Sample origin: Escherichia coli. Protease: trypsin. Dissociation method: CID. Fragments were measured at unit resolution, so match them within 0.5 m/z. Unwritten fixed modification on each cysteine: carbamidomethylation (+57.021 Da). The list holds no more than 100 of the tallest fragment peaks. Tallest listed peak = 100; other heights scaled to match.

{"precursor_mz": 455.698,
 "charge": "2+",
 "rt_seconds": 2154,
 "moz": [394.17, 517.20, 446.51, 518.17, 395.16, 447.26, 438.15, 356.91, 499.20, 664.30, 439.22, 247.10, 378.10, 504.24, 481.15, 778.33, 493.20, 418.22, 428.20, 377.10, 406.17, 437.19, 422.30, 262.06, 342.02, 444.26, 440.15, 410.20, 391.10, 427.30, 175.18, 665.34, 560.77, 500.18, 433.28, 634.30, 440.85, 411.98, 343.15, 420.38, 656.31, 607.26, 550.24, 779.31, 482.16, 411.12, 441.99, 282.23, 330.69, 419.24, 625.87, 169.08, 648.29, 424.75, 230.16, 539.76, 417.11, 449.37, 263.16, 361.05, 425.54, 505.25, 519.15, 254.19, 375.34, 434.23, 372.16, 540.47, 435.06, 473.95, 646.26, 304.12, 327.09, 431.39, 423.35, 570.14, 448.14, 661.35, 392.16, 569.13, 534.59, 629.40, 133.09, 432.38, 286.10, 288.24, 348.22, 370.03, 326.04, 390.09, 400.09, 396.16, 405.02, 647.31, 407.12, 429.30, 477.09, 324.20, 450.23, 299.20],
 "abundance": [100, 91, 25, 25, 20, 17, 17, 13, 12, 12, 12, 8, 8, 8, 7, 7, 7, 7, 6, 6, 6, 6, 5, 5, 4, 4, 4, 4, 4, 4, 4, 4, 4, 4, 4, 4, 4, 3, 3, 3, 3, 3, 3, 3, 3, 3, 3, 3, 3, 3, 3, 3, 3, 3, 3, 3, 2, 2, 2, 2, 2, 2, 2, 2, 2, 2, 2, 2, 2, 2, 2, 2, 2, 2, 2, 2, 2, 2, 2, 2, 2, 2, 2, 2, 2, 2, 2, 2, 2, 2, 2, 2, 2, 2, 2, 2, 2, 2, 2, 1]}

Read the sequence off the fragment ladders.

The neutral mass is 909.381 Da for the 2+ precursor at m/z 455.698.

y series, read from the C-terminus, beginning at water plus a proton (19.018):
y2 247.10: +228.08 = a gap consistent with D + L/I, or E + V, or M + P, or N + N
y3 394.17: +147.07 = F
y4 493.20: +99.03 = V
y5 550.24: +57.04 = G
y6 607.26: +57.02 = G
The whole peptide (MH+) lies 303.13 above the last y ion, matching a gap consistent with F + R, or M(+15.99) + R

Here is the b series, read from the N-terminus and starting from a proton (1.007):
b 304.12: +303.11 = a gap consistent with F + R, or M(+15.99) + R
b 361.05: +56.93 = G
b 418.22: +57.17 = G
b 517.20: +98.98 = V
b 664.30: +147.10 = F
b 778.33: +114.03 = N
MH+ minus water minus the last b ion: 114.05 = N

What the steps support is (303.11 Da)GGVFNN; they leave the rest open.

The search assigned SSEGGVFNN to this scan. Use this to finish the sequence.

303.11 = SSE (calculated 303.107)
Peptide mass: 909.383 Da (calculated).

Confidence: 99%
Peaks accounted for:
| m/z | ion |
|---|---|
| 247.10 | y2 |
| 304.12 | b3 |
| 361.05 | b4 |
| 377.10 | y3-NH3 |
| 394.17 | y3 |
| 395.16 | y3 M+1 |
| 418.22 | b5 |
| 446.51 | prec-H2O++ |
| 493.20 | y4 |
| 499.20 | b6-H2O |
| 500.18 | b6-H2O M+1 |
| 517.20 | b6 |
| 518.17 | b6 M+1 |
| 550.24 | y5 |
| 607.26 | y6 |
| 646.26 | b7-H2O |
| 664.30 | b7 |
| 665.34 | b7 M+1 |
| 778.33 | b8 |
| 779.31 | b8 M+1 |